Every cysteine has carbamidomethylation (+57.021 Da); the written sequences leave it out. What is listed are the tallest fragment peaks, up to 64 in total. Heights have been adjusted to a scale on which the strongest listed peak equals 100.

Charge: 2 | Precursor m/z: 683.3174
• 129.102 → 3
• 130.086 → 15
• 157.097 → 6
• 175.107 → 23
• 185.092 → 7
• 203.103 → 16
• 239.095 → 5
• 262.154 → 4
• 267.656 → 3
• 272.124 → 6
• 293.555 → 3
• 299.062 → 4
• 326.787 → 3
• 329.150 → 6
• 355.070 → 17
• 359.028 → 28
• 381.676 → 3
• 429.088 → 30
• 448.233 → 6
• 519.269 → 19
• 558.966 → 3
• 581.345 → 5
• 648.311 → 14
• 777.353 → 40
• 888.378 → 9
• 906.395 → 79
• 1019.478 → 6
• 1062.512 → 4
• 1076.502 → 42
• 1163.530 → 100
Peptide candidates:
- TTSGLEEEAWSR [99%]
Modifications: none
Chemical formula: C57H88N16O23
Intensity explained: 74%
Backbone bonds with an ion: 9 of 11
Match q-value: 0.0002
Residues whose order the peaks leave open: S11-R12
Fragment assignments:
ion	m/z
a2	175.107
b2-H2O	185.092
b2	203.103
y2	262.154
b3-H2O	272.124
b4-H2O	329.150
y3	448.233
y4	519.269
y5	648.311
y6	777.353
y7-H2O	888.378
y7	906.395
y8	1019.478
y9	1076.502
y10	1163.530

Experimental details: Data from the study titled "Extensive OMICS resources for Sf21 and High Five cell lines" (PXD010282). The study covers Spodoptera frugiperda and Trichoplusia ni. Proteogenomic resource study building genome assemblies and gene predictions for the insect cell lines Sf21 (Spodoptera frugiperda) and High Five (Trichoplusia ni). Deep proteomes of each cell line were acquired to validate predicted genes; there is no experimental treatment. Experimental condition: strain: High Five; material: cells; extract: tryptic peptides, high pH reversed-phase prefractionated; method: MaxQuant Andromeda peak list, HCD FTMS. Cleavage enzyme: trypsin. Note that fragments of known charge are reported as if singly charged.